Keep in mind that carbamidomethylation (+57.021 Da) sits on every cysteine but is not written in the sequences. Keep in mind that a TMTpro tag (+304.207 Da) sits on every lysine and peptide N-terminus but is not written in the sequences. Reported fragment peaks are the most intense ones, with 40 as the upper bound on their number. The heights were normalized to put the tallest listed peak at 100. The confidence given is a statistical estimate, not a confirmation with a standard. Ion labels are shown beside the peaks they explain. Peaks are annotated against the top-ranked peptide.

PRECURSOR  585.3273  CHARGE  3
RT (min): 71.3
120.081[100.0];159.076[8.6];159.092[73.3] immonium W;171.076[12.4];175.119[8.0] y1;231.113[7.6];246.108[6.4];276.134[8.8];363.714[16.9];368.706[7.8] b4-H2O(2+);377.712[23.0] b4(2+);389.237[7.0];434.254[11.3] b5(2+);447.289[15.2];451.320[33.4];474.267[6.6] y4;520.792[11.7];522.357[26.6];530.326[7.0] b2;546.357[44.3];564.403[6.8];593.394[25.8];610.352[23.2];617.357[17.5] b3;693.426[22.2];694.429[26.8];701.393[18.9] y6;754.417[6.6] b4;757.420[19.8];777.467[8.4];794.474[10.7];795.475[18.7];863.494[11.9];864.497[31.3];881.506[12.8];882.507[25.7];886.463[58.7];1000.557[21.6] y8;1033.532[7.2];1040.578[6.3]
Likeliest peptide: PQSHLWNLLGER
Confidence in the match: 95%
Molecular formula: C73[13C]7H125N21[15N]2O21
Precursor mass error: +0.3 ppm
Share of listed intensity explained: 25%
Protein's organism: Mus musculus
Observed mass: 1752.960 Da
Residues whose order the peaks leave open: P1-Q2, N7-L8, L9-E11

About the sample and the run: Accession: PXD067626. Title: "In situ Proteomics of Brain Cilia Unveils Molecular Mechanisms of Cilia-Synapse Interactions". The origin of the sample is Mus musculus. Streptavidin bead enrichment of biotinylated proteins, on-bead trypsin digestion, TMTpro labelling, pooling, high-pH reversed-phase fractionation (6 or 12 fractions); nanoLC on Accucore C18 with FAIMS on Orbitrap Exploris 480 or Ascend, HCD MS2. Sample details: extract: streptavidin-enriched biotinylated proteins; fraction: fraction 10. The sample was digested using trypsin. MS2 fragmentation method: HCD.